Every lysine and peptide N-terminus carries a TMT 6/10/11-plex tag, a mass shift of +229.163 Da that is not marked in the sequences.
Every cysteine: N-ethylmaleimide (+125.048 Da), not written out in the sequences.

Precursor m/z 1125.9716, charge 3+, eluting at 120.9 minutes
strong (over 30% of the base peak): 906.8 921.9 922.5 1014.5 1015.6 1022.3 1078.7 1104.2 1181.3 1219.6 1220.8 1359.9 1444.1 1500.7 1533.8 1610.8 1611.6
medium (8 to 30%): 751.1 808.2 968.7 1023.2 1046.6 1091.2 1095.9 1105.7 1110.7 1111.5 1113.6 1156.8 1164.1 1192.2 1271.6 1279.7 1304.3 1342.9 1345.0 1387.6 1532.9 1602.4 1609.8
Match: LTN(deam)EVIDKENLDAEISSLNSEILK, long shot, 25% / LTNEVIDKENLDAEISSLNSEILK picked at isotope +1, long shot, 20% / LTNEVIDKENLDAEISSLN(deam)SEILK, long shot, 20%
Measured neutral mass: 3374.893 Da
Annotated peaks under the best match: b12++ = 922.5 | b16-H2O++ = 1113.6 | y17++ = 1181.3 | y9 = 1219.6 | y9 iso1 = 1220.8 | b19++ = 1279.7 | y20++ = 1345.0 | b21++ = 1387.6 | b22++ = 1444.1 | b23++ = 1500.7 | y12 = 1532.9

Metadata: Sample source (organism): Mus musculus. The digest was prepared with trypsin. MS/MS on LTQ Orbitrap Velos, fragmentation by CID. Expect fragment mass errors of up to 0.5 m/z.